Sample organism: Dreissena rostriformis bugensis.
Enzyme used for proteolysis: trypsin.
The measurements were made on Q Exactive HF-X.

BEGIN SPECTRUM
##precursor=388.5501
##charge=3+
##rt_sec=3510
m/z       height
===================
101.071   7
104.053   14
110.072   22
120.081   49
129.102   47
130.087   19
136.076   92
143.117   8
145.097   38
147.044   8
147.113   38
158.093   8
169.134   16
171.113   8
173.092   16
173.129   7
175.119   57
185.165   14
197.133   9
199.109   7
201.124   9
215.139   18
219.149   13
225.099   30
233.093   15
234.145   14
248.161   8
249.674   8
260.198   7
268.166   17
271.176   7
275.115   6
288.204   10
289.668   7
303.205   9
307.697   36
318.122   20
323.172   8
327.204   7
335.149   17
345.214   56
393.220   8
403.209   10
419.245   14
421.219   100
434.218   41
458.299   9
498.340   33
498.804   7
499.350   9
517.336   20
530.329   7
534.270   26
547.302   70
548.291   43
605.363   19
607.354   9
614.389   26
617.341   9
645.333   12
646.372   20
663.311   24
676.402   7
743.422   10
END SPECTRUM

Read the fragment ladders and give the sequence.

A precursor at m/z 388.5501 with charge 3+ means a neutral mass of 1162.628 Da.

The y ions, taken from the C-terminus, build up from water plus a proton (19.018):
y1 175.119: +156.101 = R
y2 335.149: +160.030 = C(+57.02)
y3 434.218: +99.069 = V
y4 547.302: +113.084 = L/I
y5 646.372: +99.070 = V
y6 743.422: +97.050 = P
From the end of the y ladder to the whole peptide (MH+): 420.21 = a gap of unknown composition

From the N-terminus, the b series, with one proton (1.007) as its origin:
b2 225.099: +224.092 = a gap consistent with H + S
b4 421.219: +196.120 = a gap consistent with P + V
b6 617.341: +196.122 = a gap consistent with P + V

From these steps alone: (224.092 Da)(196.120 Da)PVLVC(cam)R. Each L may be isoleucine.

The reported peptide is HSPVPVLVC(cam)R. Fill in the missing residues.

HS accounts for the 224.092 gap (calc. 224.091).
PV accounts for the 196.120 gap (calc. 196.121).
Its calculated mass is 1162.628 Da, and the precursor gives 1162.628.

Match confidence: probable, 90%
Could also be: HSPVPVIVC(cam)R - unlikely, 5%
Peak annotations, taking the likeliest candidate:
imm H	110.072
y1-NH3	158.093
y1	175.119
b2	225.099
y2-NH3	318.122
y2	335.149
b4-H2O	403.209
b4	421.219
y3	434.218
y4	547.302
b6	617.341
y5	646.372
y6	743.422